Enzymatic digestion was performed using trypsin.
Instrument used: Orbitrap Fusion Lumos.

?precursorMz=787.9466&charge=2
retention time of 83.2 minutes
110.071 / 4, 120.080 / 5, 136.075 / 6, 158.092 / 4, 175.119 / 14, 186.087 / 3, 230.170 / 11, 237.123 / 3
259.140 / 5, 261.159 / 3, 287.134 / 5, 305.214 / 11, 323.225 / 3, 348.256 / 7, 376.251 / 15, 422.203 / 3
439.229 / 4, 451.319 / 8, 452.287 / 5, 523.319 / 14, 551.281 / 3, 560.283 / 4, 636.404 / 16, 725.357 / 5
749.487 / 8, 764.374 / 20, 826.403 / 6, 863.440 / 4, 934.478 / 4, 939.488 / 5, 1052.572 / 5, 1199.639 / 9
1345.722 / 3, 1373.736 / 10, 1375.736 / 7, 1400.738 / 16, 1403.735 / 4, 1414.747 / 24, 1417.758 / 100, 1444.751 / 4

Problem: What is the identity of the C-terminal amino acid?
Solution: R, that is, arginine.

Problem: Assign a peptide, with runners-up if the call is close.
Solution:
#1 (tmtpro)-AFIITGQTYTR (99%)

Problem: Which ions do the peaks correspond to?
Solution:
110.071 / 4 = ?, 120.080 / 5 = immonium F, 136.075 / 6 = immonium Y, 158.092 / 4 = y1-NH3, 175.119 / 14 = y1, 186.087 / 3 = ?, 230.170 / 11 = ?, 237.123 / 3 = ?
259.140 / 5 = y2-NH3, 261.159 / 3 = ?, 287.134 / 5 = int. TGQ, 305.214 / 11 = intact tag, 323.225 / 3 = ?, 348.256 / 7 = a1, 376.251 / 15 = b1, 422.203 / 3 = y3-NH3
439.229 / 4 = y3, 451.319 / 8 = ?, 452.287 / 5 = ?, 523.319 / 14 = b2, 551.281 / 3 = ?, 560.283 / 4 = ?, 636.404 / 16 = b3, 725.357 / 5 = y6
749.487 / 8 = b4, 764.374 / 20 = ?, 826.403 / 6 = y7, 863.440 / 4 = ?, 934.478 / 4 = ?, 939.488 / 5 = y8, 1052.572 / 5 = y9, 1199.639 / 9 = y10
1345.722 / 3 = ?, 1373.736 / 10 = ?, 1375.736 / 7 = ?, 1400.738 / 16 = ?, 1403.735 / 4 = ?, 1414.747 / 24 = ?, 1417.758 / 100 = ?, 1444.751 / 4 = ?

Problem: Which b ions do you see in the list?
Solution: b1, b2, b3 and b4.

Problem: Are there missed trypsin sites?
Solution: There are none.